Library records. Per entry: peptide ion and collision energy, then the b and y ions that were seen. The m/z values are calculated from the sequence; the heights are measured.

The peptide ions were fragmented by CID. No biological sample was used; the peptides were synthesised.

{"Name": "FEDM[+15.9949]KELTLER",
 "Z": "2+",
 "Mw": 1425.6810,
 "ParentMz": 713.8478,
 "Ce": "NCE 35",
 "peaks": [[277.118, 55, "b2"], [304.162, 55, "y2"], [392.145, 222, "b3"], [417.246, 166, "y3"], [518.293, 999, "y4"], [539.181, 111, "b4"], [575.792, 666, "y9 2+"], [631.377, 611, "y5"], [640.314, 166, "y10 2+"], [667.276, 166, "b5"], [760.420, 777, "y6"], [796.318, 111, "b6"], [888.515, 333, "y7"], [909.402, 111, "b7"], [1035.550, 111, "y8"], [1150.577, 111, "y9"], [1252.577, 111, "b10"]]}

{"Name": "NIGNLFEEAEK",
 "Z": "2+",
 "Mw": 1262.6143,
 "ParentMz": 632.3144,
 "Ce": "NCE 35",
 "peaks": [[228.134, 160, "b2"], [276.155, 10, "y2"], [285.156, 20, "b3"], [347.193, 30, "y3"], [399.199, 40, "b4"], [476.235, 60, "y4"], [512.283, 140, "b5"], [575.293, 80, "y10 2+"], [605.278, 90, "y5"], [659.351, 20, "b6"], [752.346, 300, "y6"], [788.394, 20, "b7"], [865.430, 100, "y7"], [917.436, 20, "b8"], [979.473, 80, "y8"], [988.473, 10, "b9"], [1036.495, 999, "y9"], [1117.516, 30, "b10"]]}

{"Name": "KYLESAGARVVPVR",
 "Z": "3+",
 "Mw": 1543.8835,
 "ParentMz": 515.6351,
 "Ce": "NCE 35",
 "peaks": [[175.119, 20, "y1"], [274.187, 10, "y2"], [292.166, 20, "b2"], [371.240, 20, "y3"], [427.272, 20, "y8 2+"], [462.791, 20, "y9 2+"], [488.764, 10, "b9 2+"], [506.307, 90, "y10 2+"], [569.377, 10, "y5"], [570.828, 250, "y11 2+"], [587.833, 10, "b11 2+"], [627.370, 999, "y12 2+"], [685.893, 20, "b13 2+"], [708.902, 440, "y13 2+"]]}

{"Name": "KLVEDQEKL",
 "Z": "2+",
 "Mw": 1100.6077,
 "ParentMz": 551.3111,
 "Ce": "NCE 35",
 "peaks": [[242.186, 119, "b2"], [259.153, 11, "y4 2+"], [260.197, 141, "y2"], [341.255, 130, "b3"], [357.195, 11, "b6 2+"], [381.187, 11, "y6 2+"], [389.239, 54, "y3"], [421.716, 33, "b7 2+"], [430.722, 33, "y7 2+"], [470.297, 239, "b4"], [485.764, 217, "b8 2+"], [487.264, 109, "y8 2+"], [517.298, 239, "y4"], [585.324, 391, "b5"], [632.325, 217, "y5"], [713.383, 141, "b6"], [761.368, 434, "y6"], [842.425, 803, "b7"], [860.436, 999, "y7"], [970.520, 152, "b8"], [973.520, 727, "y8"]]}

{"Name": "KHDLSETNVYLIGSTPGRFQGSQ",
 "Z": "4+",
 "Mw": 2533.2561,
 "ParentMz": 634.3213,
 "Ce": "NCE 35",
 "peaks": [[291.130, 91, "y3"], [438.720, 863, "y8 2+"], [463.222, 91, "b8 2+"], [471.917, 136, "b12 3+"], [489.244, 136, "y9 2+"], [490.924, 182, "b13 3+"], [512.757, 318, "b9 2+"], [532.760, 227, "y10 2+"], [553.618, 91, "b15 3+"], [561.270, 136, "y11 2+"], [585.969, 91, "b16 3+"], [594.288, 272, "b10 2+"], [617.812, 91, "y12 2+"], [650.830, 636, "b11 2+"], [657.009, 136, "b18 3+"], [674.354, 91, "y13 2+"], [706.032, 91, "b19 3+"], [707.372, 772, "b12 2+"], [735.883, 500, "b13 2+"], [748.718, 454, "b20 3+"], [755.886, 91, "y14 2+"], [767.726, 272, "b21 3+"], [779.379, 409, "y7"], [796.736, 772, "b22 3+"], [829.923, 818, "b15 2+"], [876.432, 999, "y8"], [878.449, 136, "b16 2+"]]}

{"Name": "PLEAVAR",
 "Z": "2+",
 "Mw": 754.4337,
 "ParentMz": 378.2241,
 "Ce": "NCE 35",
 "peaks": [[175.119, 20, "y1"], [211.144, 280, "b2"], [246.156, 40, "y2"], [340.187, 120, "b3"], [345.224, 70, "y3"], [411.224, 40, "b4"], [416.262, 220, "y4"], [510.292, 20, "b5"], [545.304, 999, "y5"], [658.388, 180, "y6"]]}

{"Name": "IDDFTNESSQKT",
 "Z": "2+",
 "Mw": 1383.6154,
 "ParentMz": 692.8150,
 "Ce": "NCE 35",
 "peaks": [[229.118, 130, "b2"], [248.160, 120, "y2"], [344.145, 490, "b3"], [376.219, 80, "y3"], [447.712, 10, "y8 2+"], [463.251, 629, "y4"], [491.214, 170, "b4"], [521.246, 30, "y9 2+"], [550.283, 649, "y5"], [578.759, 120, "y10 2+"], [592.261, 180, "b5"], [633.286, 90, "b11 2+"], [636.273, 50, "y11 2+"], [679.326, 180, "y6"], [706.304, 210, "b6"], [793.369, 809, "y7"], [835.347, 430, "b7"], [894.416, 999, "y8"], [922.379, 190, "b8"], [1009.411, 70, "b9"], [1041.485, 340, "y9"], [1137.469, 490, "b10"], [1156.512, 599, "y10"], [1265.564, 40, "b11"], [1271.539, 180, "y11"]]}

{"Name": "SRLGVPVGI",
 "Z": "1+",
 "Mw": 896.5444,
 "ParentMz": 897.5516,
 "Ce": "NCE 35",
 "peaks": [[288.192, 10, "y3"], [357.224, 60, "b3"], [385.245, 999, "y4"], [414.246, 130, "b4"], [484.313, 60, "y5"], [513.314, 490, "b5"], [541.334, 30, "y6"], [610.367, 30, "b6"], [654.419, 40, "y7"], [709.436, 190, "b7"], [766.457, 390, "b8"], [810.520, 60, "y8"]]}

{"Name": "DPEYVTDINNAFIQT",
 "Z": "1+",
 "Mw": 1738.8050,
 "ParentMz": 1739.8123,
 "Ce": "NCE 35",
 "peaks": [[604.261, 20, "b5"], [705.309, 80, "b6"], [807.400, 60, "y7"], [820.336, 50, "b7"], [920.484, 30, "y8"], [933.420, 210, "b8"], [1035.510, 20, "y9"], [1047.463, 90, "b9"], [1136.558, 70, "y10"], [1161.506, 90, "b10"], [1232.543, 460, "b11"], [1235.627, 30, "y11"], [1379.611, 649, "b12"], [1398.690, 40, "y12"], [1492.695, 999, "b13"], [1527.733, 30, "y13"], [1620.754, 589, "b14"], [1624.785, 40, "y14"]]}

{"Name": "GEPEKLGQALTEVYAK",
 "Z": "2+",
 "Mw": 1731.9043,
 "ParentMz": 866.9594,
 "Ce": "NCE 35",
 "peaks": [[381.213, 40, "y3"], [413.167, 10, "b4"], [480.282, 40, "y4"], [541.262, 10, "b5"], [609.324, 20, "y5"], [654.346, 140, "b6"], [660.880, 120, "y12 2+"], [710.372, 60, "y6"], [711.367, 40, "b7"], [725.401, 10, "y13 2+"], [773.927, 999, "y14 2+"], [823.456, 60, "y7"], [838.449, 20, "y15 2+"], [839.426, 40, "b8"], [894.493, 90, "y8"], [910.463, 30, "b9"], [1022.552, 50, "y9"], [1023.547, 50, "b10"], [1079.573, 370, "y10"], [1124.595, 20, "b11"], [1192.657, 230, "y11"], [1253.637, 30, "b12"], [1320.752, 30, "y12"], [1352.706, 60, "b13"], [1515.769, 30, "b14"], [1586.806, 20, "b15"]]}

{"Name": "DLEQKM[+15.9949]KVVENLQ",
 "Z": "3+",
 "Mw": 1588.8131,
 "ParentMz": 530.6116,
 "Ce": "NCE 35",
 "peaks": [[229.118, 30, "b2"], [260.160, 50, "y2"], [358.161, 20, "b3"], [486.219, 50, "b4"], [488.760, 20, "y8 2+"], [494.760, 50, "b8 2+"], [503.246, 60, "y4"], [544.294, 210, "b9 2+"], [602.314, 10, "y5"], [608.816, 140, "b10 2+"], [665.837, 310, "b11 2+"], [681.358, 60, "y11 2+"], [722.379, 999, "b12 2+"], [1087.582, 10, "b9"]]}

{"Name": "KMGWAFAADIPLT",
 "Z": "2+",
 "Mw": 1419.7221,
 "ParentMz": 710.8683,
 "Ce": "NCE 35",
 "peaks": [[330.202, 360, "y3"], [443.286, 40, "y4"], [503.243, 30, "b4"], [546.271, 30, "b10 2+"], [558.313, 30, "y5"], [574.281, 30, "b5"], [594.797, 210, "b11 2+"], [629.350, 60, "y6"], [651.339, 380, "b12 2+"], [700.388, 30, "y7"], [721.349, 40, "b6"], [792.386, 70, "b7"], [847.456, 30, "y8"], [863.423, 60, "b8"], [918.493, 20, "y9"], [978.450, 50, "b9"], [1091.534, 999, "b10"], [1104.572, 10, "y10"], [1188.587, 10, "b11"]]}

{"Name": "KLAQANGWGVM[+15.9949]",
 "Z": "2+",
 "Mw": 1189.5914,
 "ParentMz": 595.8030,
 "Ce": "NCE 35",
 "peaks": [[242.186, 30, "b2"], [265.122, 100, "y2"], [313.223, 80, "b3"], [313.685, 10, "b6 2+"], [322.143, 240, "y3"], [441.282, 130, "b4"], [463.746, 10, "b9 2+"], [508.222, 110, "y4"], [512.319, 190, "b5"], [513.280, 140, "b10 2+"], [565.244, 210, "y5"], [626.362, 140, "b6"], [679.287, 150, "y6"], [683.383, 80, "b7"], [750.324, 180, "y7"], [869.463, 599, "b8"], [878.383, 130, "y8"], [926.484, 160, "b9"], [949.420, 80, "y9"], [1025.553, 999, "b10"]]}

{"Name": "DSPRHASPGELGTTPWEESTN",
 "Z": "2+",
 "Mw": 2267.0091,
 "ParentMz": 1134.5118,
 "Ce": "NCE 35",
 "peaks": [[450.183, 20, "y4"], [456.220, 70, "b4"], [579.226, 30, "y5"], [593.279, 60, "b5"], [664.316, 220, "b6"], [703.837, 20, "b14 2+"], [751.348, 539, "b7"], [752.363, 110, "b15 2+"], [765.305, 30, "y6"], [845.403, 300, "b16 2+"], [848.401, 40, "b8"], [862.358, 629, "y7"], [905.422, 50, "b9"], [906.905, 30, "y17 2+"], [909.924, 250, "b17 2+"], [963.405, 190, "y8"], [974.445, 390, "b18 2+"], [984.956, 40, "y18 2+"], [1017.961, 200, "b19 2+"], [1033.482, 430, "y19 2+"], [1034.465, 450, "b10"], [1064.453, 30, "y9"], [1068.485, 999, "b20 2+"], [1076.998, 879, "y20 2+"], [1121.475, 90, "y10"], [1147.549, 280, "b11"], [1204.571, 130, "b12"], [1234.559, 140, "y11"], [1305.618, 170, "b13"], [1363.601, 50, "y12"], [1406.666, 519, "b14"], [1420.623, 30, "y13"], [1517.675, 500, "y14"], [1604.708, 180, "y15"], [1675.745, 40, "y16"], [1689.798, 100, "b16"], [1812.803, 30, "y17"], [1818.841, 50, "b17"]]}